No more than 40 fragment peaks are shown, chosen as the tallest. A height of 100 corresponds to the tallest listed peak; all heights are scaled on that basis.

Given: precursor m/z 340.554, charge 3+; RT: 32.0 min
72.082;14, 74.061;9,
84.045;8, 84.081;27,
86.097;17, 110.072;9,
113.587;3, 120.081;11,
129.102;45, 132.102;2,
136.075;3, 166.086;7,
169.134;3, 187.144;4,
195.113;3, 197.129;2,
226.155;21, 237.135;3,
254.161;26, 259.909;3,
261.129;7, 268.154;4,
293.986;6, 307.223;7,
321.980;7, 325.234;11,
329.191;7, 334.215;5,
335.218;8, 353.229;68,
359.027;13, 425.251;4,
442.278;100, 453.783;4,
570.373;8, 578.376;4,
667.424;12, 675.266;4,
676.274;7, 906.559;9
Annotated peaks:
132.102 y1
442.278 y4
570.373 y5
667.424 y6
334.215 y6^2
254.161 b2
353.229 b3
578.376 b5
425.251 y4-NH3
237.135 b2-NH3
335.218 b3-H2O
325.234 a3
169.134 internal PV-CO
197.129 internal PV
226.155 internal PK
72.082 immonium V
84.081 immonium K-NH3
86.097 immonium L/I
Suggested sequence: RPVPKPRGL - very high
PTMs: none; Cleavages seen: 5 of 8; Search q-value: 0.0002; Taxon: Homo sapiens; Order not shown by the fragments: R1-P2, P6-G8

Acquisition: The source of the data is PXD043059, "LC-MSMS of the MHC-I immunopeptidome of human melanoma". organism=Homo sapiens. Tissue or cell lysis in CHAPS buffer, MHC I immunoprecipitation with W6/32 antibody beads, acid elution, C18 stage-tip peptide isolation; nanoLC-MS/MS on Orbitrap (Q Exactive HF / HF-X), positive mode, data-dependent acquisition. The sample: extract: MHC class I immunoprecipitated peptides. Undigested sample; no protease applied.